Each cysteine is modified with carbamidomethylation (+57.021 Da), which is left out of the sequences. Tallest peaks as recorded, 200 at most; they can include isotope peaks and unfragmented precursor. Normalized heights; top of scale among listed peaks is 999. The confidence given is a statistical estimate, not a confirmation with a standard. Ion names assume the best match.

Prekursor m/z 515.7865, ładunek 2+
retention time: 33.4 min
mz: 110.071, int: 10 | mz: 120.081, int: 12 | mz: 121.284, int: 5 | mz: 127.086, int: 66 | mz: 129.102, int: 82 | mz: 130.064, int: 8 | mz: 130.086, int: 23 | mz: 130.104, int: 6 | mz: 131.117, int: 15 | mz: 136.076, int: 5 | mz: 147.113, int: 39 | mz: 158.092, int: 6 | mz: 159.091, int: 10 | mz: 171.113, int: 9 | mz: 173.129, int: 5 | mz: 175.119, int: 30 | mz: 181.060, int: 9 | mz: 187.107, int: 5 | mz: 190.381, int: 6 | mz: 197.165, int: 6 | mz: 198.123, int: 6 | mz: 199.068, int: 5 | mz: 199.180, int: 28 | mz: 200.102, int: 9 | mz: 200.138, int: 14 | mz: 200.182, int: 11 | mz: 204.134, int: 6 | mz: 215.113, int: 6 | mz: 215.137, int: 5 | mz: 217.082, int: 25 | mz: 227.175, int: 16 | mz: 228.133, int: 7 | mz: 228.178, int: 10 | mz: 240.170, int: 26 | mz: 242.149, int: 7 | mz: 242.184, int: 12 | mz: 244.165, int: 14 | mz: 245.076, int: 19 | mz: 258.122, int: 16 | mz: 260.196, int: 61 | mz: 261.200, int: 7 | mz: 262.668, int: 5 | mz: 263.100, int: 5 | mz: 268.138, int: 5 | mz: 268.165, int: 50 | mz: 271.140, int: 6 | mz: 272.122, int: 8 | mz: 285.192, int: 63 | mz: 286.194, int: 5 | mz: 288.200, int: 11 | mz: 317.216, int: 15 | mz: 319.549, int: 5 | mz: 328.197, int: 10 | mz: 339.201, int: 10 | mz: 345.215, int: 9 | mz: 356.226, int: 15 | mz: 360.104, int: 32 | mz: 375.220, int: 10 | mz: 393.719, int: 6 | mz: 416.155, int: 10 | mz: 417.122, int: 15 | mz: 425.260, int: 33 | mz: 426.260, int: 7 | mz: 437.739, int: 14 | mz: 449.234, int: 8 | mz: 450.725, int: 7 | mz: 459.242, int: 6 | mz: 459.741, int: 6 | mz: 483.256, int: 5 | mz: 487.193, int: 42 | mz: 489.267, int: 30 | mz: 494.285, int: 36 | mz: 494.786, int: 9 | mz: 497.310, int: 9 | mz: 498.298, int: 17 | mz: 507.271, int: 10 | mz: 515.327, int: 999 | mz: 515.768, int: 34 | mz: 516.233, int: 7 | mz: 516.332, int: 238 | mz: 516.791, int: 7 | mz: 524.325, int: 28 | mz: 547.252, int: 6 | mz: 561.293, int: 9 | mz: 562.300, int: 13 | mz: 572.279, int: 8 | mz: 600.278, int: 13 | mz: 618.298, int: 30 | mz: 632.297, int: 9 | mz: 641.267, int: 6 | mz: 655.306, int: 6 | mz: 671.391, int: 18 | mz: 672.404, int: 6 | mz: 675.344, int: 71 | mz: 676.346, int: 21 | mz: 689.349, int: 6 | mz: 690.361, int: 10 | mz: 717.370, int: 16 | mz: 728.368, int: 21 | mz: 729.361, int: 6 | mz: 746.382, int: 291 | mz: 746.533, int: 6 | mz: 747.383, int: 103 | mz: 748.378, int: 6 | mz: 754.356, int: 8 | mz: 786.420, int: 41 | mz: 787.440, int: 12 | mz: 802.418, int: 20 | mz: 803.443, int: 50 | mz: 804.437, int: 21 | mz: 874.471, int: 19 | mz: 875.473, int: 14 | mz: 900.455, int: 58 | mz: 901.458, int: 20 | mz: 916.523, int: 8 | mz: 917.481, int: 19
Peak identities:
147.11,y1 +K
260.20,y2 +I
375.22,y3 +D
489.27,y4 +N
675.34,y5 +W
746.38,y6 +A
917.48,y7 +K(+43.01)
459.24,y7^2
285.19,b2 +LK(+43.01)
356.23,b3 +A
129.10,y1-H2O
130.09,y1-NH3
242.18,y2-H2O
728.37,y6-H2O
729.36,y6-NH3
900.46,y7-NH3
268.17,b2-NH3
339.20,b3-NH3
754.36,b6-NH3
507.27,precursor-NH3^2
258.12,internal AW
416.16,internal WND
487.19,internal AWND
159.09,imm. W
130.10,y1-H2O 13C
261.20,y2 13C
286.19,b2 13C
459.74,y7^2 13C
676.35,y5 13C
747.38,y6 13C
901.46,y7-NH3 13C
Leading candidate: LK(+43.01)AWNDIK (confidence 90%)
Mods: carbamylation on K2 | Theoretical neutral mass: 1029.5607 Da | Precursor error: -2.2 ppm | Intensity explained: 32% | Bond coverage: 7 of 7 | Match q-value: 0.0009 | Order not fixed by the main ion series: none

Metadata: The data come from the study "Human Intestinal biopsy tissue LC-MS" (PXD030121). Sample species: Homo sapiens. The digest was prepared with trypsin. These are HCD spectra acquired on Orbitrap Exploris 480.